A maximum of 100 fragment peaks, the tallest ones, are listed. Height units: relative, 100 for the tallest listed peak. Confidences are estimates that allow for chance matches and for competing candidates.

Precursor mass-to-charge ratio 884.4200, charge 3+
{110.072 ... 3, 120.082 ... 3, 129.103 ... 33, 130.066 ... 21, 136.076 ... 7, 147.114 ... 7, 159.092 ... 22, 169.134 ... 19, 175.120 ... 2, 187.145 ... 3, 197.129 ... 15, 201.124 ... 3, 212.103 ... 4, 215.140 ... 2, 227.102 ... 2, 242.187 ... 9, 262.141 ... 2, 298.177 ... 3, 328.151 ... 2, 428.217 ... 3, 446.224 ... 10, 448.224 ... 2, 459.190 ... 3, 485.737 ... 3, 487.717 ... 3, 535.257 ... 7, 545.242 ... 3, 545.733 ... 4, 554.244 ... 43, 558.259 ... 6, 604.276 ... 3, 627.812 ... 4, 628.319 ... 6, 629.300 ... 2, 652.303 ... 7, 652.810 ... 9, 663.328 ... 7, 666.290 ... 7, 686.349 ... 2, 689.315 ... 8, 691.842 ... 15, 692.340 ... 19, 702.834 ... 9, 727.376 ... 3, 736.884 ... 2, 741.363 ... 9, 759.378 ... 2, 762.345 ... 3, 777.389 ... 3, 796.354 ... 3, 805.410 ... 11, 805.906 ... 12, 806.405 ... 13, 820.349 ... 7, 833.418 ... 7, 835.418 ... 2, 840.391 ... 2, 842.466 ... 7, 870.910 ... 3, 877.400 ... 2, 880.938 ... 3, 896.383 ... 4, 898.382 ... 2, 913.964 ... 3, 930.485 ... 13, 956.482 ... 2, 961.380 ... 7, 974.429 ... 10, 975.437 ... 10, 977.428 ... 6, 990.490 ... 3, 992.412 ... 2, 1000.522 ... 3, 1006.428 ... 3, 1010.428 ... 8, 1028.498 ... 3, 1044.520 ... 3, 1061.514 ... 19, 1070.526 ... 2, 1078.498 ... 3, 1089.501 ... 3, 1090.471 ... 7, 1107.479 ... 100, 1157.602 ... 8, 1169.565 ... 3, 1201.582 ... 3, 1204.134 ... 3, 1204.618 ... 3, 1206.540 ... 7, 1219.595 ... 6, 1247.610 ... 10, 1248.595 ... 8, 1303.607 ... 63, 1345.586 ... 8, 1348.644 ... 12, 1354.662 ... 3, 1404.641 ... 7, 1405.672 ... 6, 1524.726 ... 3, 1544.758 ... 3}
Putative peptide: LKPETMVMMWTPVPNTEMSWDK (0.99)
Calculated mass: 2650.2304 Da | Bond coverage: 14 of 21 | Protein's organism: Homo sapiens | Neutral mass: 2650.238 Da | Residues whose order the peaks leave open: L1-K2, P3-M8, T16-E17
Peak assignments: 129.103 y_1-H2O | 147.114 y_1 | 159.092 imm. W | 169.134 PV-CO internal | 197.129 PV internal | 212.103 PN internal | 227.102 PE internal | 242.187 b_2 | 262.141 y_2 | 298.177 TPV internal | 328.151 PET internal | 448.224 y_3 | 459.190 PETM internal | 535.257 y_4 | 545.242 y_9-H2O++ | 545.733 y_9-NH3++ | 554.244 y_9++ | 558.259 PETMV internal | 652.303 y_11++ | 652.810 y_11++ isotope | 666.290 y_5 | 702.834 y_12++ | 896.383 y_7 | 930.485 b_8 | 992.412 y_8-H2O | 1010.428 y_8 | 1061.514 b_9 | 1090.471 y_9-NH3 | 1107.479 y_9 | 1206.540 y_10 | 1247.610 b_10 | 1303.607 y_11 | 1348.644 b_11 | 1404.641 y_12 | 1544.758 b_13

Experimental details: The sample was obtained from Homo sapiens. The fragmentation method was HCD.